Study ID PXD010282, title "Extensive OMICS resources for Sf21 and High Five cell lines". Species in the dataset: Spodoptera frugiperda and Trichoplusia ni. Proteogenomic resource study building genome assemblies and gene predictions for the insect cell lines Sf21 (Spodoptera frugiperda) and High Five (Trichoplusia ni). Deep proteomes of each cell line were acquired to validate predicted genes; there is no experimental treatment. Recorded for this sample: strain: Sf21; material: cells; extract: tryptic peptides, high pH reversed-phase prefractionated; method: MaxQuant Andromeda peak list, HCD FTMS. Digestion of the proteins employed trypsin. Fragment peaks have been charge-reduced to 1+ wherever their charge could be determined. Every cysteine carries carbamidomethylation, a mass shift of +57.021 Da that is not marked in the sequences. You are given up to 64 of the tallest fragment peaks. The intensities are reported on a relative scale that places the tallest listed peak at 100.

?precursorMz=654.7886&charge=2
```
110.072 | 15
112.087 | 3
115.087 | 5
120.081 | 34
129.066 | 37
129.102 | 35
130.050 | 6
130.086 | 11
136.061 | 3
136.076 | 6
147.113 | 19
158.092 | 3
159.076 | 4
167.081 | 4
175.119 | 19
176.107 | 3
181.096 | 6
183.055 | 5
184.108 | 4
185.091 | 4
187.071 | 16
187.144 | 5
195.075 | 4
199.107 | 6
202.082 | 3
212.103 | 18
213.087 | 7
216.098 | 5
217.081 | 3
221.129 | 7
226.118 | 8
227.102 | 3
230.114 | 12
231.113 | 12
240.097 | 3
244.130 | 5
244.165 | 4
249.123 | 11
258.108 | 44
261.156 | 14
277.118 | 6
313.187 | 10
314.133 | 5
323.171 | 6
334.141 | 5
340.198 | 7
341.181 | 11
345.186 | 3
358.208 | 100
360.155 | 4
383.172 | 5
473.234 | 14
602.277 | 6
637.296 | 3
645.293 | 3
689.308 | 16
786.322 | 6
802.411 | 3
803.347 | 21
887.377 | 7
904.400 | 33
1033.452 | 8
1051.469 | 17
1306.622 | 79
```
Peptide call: AGEFTNSEDPNK
ID confidence: confident, 99%
Modified residues: none | Chemical formula: C54H81N15O23 | Calculated monoisotopic mass: 1307.5630 Da | Precursor error: -0.2 ppm | Bond coverage: 10 of 11 | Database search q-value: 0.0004 | Measured neutral mass: 1307.563 Da
Marked peaks:
120.081,immonium F
129.066,b2
129.102,y1-H2O
130.086,y1-NH3
147.113,y1
159.076,int. GE-CO
184.108,int. PN-CO
185.091,int. DP-CO
187.071,int. GE
202.082,int. NS
212.103,int. PN
213.087,int. DP
216.098,int. TN
217.081,int. SE
221.129,int. FT-CO
230.114,a3
231.113,int. FT-H2O
240.097,b3-H2O
244.130,y2-NH3
249.123,int. FT
258.108,b3
261.156,y2
277.118,int. EF
334.141,int. GEF
340.198,y3-H2O
341.181,y3-NH3
358.208,y3
473.234,y4
602.277,y5
689.308,y6
786.322,y7-NH3
803.347,y7
887.377,y8-NH3
904.400,y8
1033.452,y9-H2O
1051.469,y9